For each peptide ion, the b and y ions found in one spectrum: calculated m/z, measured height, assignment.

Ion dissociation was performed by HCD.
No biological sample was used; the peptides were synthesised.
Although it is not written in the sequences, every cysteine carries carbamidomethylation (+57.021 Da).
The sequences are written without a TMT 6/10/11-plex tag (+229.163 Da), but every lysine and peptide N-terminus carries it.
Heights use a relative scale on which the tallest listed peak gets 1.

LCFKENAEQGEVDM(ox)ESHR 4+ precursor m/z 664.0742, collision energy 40
175.119=0.42 [y1]
200.109=0.02 [y3^2]
312.178=0.13 [y2]
338.148=0.02 [y5^2]
343.254=0.18 [b1]
395.661=0.05 [y6^2]
399.210=0.32 [y3]
445.195=0.02 [y7^2]
503.285=0.30 [b2]
504.309=0.63 [b4^2]
528.253=0.22 [y4]
538.227=0.03 [y9^2]
568.831=0.52 [b5^2]
625.852=1.00 [b6^2]
650.353=0.05 [b3]
661.371=0.51 [b7^2]
675.288=0.10 [y5]
725.892=0.62 [b8^2]
789.921=0.21 [b9^2]
790.315=0.12 [y6]
818.432=0.20 [b10^2]
882.953=0.13 [b11^2]
889.383=0.06 [y7]
932.487=0.01 [b12^2]
990.001=0.02 [b13^2]
1075.447=0.04 [y9]

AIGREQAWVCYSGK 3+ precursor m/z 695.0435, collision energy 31
301.207=0.22 [b1]
314.211=0.05 [b4^2]
376.276=0.25 [y1]
378.732=0.14 [b5^2]
414.291=0.10 [b2]
422.215=0.15 [y5^2]
433.297=0.44 [y2]
442.761=0.13 [b6^2]
478.280=0.18 [b7^2]
520.329=0.88 [y3]
571.319=0.64 [b8^2]
620.854=0.74 [b9^2]
683.393=0.73 [y4]
700.869=0.67 [b10^2]
782.401=0.23 [b11^2]
825.917=0.18 [b12^2]
835.420=0.15 [y12^2]
843.423=1.00 [y5]
854.427=0.09 [b13^2]
891.962=0.25 [y13^2]
942.492=0.45 [y6]
1128.571=0.16 [y7]
1141.632=0.12 [b8]
1199.608=0.07 [y8]
1240.700=0.18 [b9]
1327.667=0.11 [y9]

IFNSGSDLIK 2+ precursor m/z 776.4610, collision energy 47
343.254=1.00 [b1]
376.276=0.79 [y1]
489.360=0.23 [y2]
490.323=0.25 [b2]
602.444=0.18 [y3]
604.366=0.18 [b3]
691.398=0.09 [b4]
717.471=0.03 [y4]
748.419=0.03 [b5]
835.451=0.04 [b6]
861.524=0.02 [y6]
948.556=0.01 [y7]
950.478=0.24 [b7]
1062.599=0.01 [y8]
1063.562=0.03 [b8]
1209.668=0.01 [y9]

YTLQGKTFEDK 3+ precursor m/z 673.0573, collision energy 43
376.276=1.00 [y1]
393.234=0.56 [b1]
491.303=0.20 [y2]
494.281=0.44 [b2]
575.355=0.08 [b6^2]
607.365=0.17 [b3]
613.363=0.01 [y6^2]
620.345=0.12 [y3]
625.879=0.03 [b7^2]
641.874=0.06 [y7^2]
699.413=0.02 [b8^2]
705.903=0.04 [y8^2]
735.424=0.16 [b4]
762.445=0.03 [y9^2]
763.935=0.03 [b9^2]
767.414=0.11 [y4]
792.445=0.09 [b5]
812.969=0.06 [y10^2]
821.448=0.07 [b10^2]
868.461=0.14 [y5]
1282.741=0.01 [y7]

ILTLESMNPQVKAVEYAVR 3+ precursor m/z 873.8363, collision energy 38
175.119=0.57 [y1]
274.187=0.07 [y2]
343.254=1.00 [b1]
456.338=0.55 [b2]
508.288=0.39 [y4]
557.386=0.60 [b3]
582.851=0.06 [y8^2]
632.385=0.09 [y9^2]
637.330=0.14 [y5]
670.470=0.38 [b4]
736.399=0.12 [y6]
744.940=0.35 [y11^2]
799.513=0.56 [b5]
801.962=0.07 [y12^2]
807.436=0.21 [y7]
886.545=0.48 [b6]
907.036=0.05 [b12^2]
910.998=0.05 [y14^2]
942.555=0.06 [b13^2]
975.519=0.06 [y15^2]
1017.585=0.13 [b7]
1056.611=0.06 [b15^2]
1082.585=0.03 [y17^2]
1131.628=0.25 [b8]
1139.127=0.07 [y18^2]
1164.694=0.20 [y8]
1263.762=0.11 [y9]
1356.740=0.04 [b10]
1391.821=0.07 [y10]
1488.874=0.32 [y11]
1602.917=0.08 [y12]
1733.957=0.04 [y13]
1820.989=0.06 [y14]

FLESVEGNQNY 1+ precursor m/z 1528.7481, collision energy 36
377.239=0.73 [b1]
490.323=0.39 [b2]
619.365=0.89 [b3]
706.397=1.00 [b4]
805.466=0.24 [b5]
934.508=0.34 [b6]
991.530=0.13 [b7]
1105.573=0.15 [b8]

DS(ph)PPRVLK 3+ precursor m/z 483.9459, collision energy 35
345.197=0.11 [b1]
372.768=0.03 [y4^2]
376.276=0.09 [y1]
421.295=0.04 [y5^2]
469.821=1.00 [y6^2]
489.360=0.09 [y2]
512.195=0.08 [b2]
588.428=0.07 [y3]

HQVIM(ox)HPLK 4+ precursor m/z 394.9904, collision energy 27
184.118=0.12 [b1^2]
248.147=0.25 [b2^2]
293.710=0.82 [y3^2]
297.682=0.09 [b3^2]
331.183=0.05 [b6^3]
354.224=0.11 [b4^2]
362.239=0.11 [y4^2]
367.229=0.38 [b1]
376.276=1.00 [y1]
427.741=0.18 [b5^2]
435.757=0.11 [y5^2]
489.360=0.35 [y2]
492.299=0.20 [y6^2]
495.288=0.17 [b2]
496.271=0.08 [b6^2]
541.833=0.10 [y7^2]
586.413=0.30 [y3]
594.356=0.06 [b3]
707.440=0.07 [b4]
854.476=0.13 [b5]

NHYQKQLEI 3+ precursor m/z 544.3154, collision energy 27
132.102=0.15 [y1]
241.140=0.15 [b2^2]
261.145=0.15 [y2]
322.671=0.38 [b3^2]
386.701=0.69 [b4^2]
481.272=0.85 [b2]
502.287=0.15 [y4]
565.330=0.85 [b5^2]
575.837=0.15 [y7^2]
629.359=1.00 [b6^2]
644.335=0.15 [b3]
685.901=0.62 [b7^2]
750.422=0.31 [b8^2]
859.545=0.46 [y5]
987.604=0.15 [y6]

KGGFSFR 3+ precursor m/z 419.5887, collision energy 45
175.119=1.00 [y1]
294.218=0.04 [b1^2]
322.187=0.11 [y2]
322.728=0.06 [b2^2]
351.239=0.43 [b3^2]
409.219=0.13 [y3]
424.773=0.13 [b4^2]
468.289=0.02 [b5^2]
556.288=0.04 [y4]
613.309=0.06 [y5]
670.331=0.25 [y6]
701.471=0.02 [b3]

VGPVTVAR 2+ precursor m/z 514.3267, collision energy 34
175.119=1.00 [y1]
246.156=0.06 [y2]
329.239=0.65 [b1]
345.224=0.05 [y3]
386.260=0.31 [b2]
446.272=0.04 [y4]
483.313=0.03 [b3]
545.341=0.03 [y5]
582.381=0.27 [b4]
642.393=0.19 [y6]
683.429=0.60 [b5]
699.415=0.91 [y7]
782.497=0.38 [b6]
853.534=0.35 [b7]

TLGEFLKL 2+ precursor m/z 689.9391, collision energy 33
331.218=0.40 [b1]
444.302=0.29 [b2]
489.360=0.22 [y2]
501.323=0.11 [b3]
624.392=1.00 [b7^2]
630.366=0.28 [b4]
749.512=0.26 [y4]
777.434=0.20 [b5]
878.555=0.08 [y5]
890.518=0.18 [b6]
935.576=0.37 [y6]
1048.660=0.28 [y7]

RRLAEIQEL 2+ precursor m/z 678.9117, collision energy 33
132.102=0.06 [y1]
363.750=0.08 [b4^2]
386.271=0.10 [b1]
389.203=0.05 [y3]
428.272=0.84 [b5^2]
484.814=0.20 [b6^2]
502.287=0.02 [y4]
542.372=0.10 [b2]
548.843=0.47 [b7^2]
613.364=1.00 [b8^2]
655.456=0.02 [b3]
726.494=0.03 [b4]
855.536=0.04 [b5]
968.620=0.03 [b6]
971.552=0.08 [y8]